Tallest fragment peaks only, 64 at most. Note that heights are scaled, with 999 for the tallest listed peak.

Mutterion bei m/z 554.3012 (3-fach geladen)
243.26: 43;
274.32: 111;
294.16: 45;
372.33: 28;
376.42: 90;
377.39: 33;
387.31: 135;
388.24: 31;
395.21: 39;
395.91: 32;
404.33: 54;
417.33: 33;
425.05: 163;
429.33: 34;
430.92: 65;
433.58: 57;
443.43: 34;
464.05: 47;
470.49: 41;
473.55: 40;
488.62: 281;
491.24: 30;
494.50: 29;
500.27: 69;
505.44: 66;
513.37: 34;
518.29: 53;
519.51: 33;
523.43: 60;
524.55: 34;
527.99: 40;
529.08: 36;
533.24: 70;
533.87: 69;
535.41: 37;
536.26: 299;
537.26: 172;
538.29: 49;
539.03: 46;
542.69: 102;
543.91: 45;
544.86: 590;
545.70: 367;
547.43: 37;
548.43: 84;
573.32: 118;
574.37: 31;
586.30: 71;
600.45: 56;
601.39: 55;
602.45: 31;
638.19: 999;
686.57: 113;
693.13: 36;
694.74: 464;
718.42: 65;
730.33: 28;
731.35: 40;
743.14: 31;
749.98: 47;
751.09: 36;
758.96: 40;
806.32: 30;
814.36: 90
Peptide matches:
- SGELWLDAYLHK(+229.16) (confidence 99%)
Chemical formula: C75[13C]4H118N17[15N]O21; Calculated mass: 1659.8823 Da; Precursor mass error: -0.3 ppm; Taxon: Mus musculus; Measured neutral mass: 1659.882 Da; Order not shown by the fragments: S1-E3, D7-L10
Peak labels: 274.32 is b3 | 376.42 is y1 | 377.39 is y1 isotope | 387.31 is b4 | 388.24 is b4 isotope | 488.62 is y6++ | 513.37 is y2 | 544.86 is y7++ | 548.43 is precursor-H2O+++ | 573.32 is b5 | 574.37 is b5 isotope | 638.19 is y8++ | 686.57 is b6 | 694.74 is y9++

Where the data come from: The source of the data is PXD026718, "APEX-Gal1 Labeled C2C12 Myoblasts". organism=Mus musculus. Experimental condition: strain: C2C12; material: myoblast cells; treatment: APEX-galectin-1 proximity labeling; extract: streptavidin enrichment of biotinylated proteins. Peptides were produced with trypsin as the protease. Instrument: Orbitrap Fusion (fragmentation by CID). Fragments were measured at unit resolution, so match them within 0.5 m/z.